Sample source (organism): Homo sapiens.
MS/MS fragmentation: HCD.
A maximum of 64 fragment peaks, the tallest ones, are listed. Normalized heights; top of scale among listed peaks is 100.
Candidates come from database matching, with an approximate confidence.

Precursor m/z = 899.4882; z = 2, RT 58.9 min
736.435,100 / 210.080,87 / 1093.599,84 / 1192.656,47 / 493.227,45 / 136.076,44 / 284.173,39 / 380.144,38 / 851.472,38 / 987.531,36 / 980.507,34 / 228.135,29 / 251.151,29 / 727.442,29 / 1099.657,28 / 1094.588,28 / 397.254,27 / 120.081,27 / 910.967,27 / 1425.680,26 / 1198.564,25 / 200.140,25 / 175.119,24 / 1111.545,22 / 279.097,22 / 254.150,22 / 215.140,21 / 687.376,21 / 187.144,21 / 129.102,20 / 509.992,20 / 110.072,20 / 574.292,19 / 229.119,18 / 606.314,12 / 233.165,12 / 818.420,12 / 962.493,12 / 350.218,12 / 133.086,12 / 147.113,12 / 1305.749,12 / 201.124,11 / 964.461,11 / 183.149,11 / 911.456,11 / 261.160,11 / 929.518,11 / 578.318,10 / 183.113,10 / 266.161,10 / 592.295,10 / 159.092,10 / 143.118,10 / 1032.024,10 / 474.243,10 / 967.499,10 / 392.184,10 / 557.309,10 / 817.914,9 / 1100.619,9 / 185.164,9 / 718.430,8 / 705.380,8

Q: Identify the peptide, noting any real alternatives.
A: LTYDLVLEDPLELHK
Reliability: 99%

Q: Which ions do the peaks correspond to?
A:
y6	736.435
y9	1093.599
y10	1192.656
b4	493.227
immonium Y	136.076
y2	284.173
int(TYD)	380.144
y7	851.472
y8	980.507
int(LH)	251.151
y3	397.254
int(YD)	279.097
b2	215.140
b6-H2O	687.376
a2	187.144
y1-H2O	129.102
immonium H	110.072
int(DL)	229.119
b5	606.314
y8-H2O	962.493
y1	147.113
y11	1305.749
int(DL-CO)	201.124
a5	578.318
y2-H2O	266.161
int(YDL)	392.184
y6-H2O	718.430
b6	705.380

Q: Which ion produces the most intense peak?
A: The peak at m/z 736.435 is assigned to y6, which represents the last 6 residues (PLELHK), charge 1+.

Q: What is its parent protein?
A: Protocadherin alpha-C1 (PCDHAC1, Q9H158), residues 95 to 109.